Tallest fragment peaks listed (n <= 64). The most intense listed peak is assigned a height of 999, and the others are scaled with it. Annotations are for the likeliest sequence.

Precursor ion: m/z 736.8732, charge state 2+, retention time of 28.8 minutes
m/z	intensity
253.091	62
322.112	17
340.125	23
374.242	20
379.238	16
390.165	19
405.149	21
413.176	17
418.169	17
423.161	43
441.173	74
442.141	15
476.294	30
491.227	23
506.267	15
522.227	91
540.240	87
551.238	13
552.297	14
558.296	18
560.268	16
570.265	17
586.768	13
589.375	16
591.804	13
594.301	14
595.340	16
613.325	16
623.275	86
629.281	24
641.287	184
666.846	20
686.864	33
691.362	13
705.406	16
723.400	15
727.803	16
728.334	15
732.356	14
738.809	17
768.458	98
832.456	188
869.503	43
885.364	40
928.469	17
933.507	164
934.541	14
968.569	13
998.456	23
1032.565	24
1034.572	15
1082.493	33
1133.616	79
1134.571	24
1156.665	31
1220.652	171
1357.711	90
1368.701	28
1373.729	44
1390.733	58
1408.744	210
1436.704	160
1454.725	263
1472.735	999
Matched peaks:
374.242,y3 +VQK
832.456,y7
933.507,y8 +T
1032.565,y9 +V
1133.616,y10 +T
1220.652,y11 +S
1357.711,y12 +H
253.091,b2 +DH
340.125,b3 +S
441.173,b4 +T
540.240,b5 +V
641.287,b6 +T
885.364,b8 +PM(+15.99)
998.456,b9 +L
768.458,y7-CH4SO
869.503,y8-CH4SO
968.569,y9-CH4SO
322.112,b3-H2O
423.161,b4-H2O
522.227,b5-H2O
623.275,b6-H2O
1134.571,b11-CH4SO
413.176,a4
1472.735,p
558.296,int PM(+15.99)LTV
Candidates, best first:
1. DHSTVTPM(+15.99)LTVQK: 0.99
PTMs: oxidation on M8
Calculated mass: 1471.7341 Da
Cleavages seen: 9 of 12
Precursor neutral mass: 1471.732 Da
Stretches of unproven order: P7-M8, V11-K13

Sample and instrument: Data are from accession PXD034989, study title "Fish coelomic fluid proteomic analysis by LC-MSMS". Digestion of the proteins employed trypsin. Recorded on timsTOF Pro.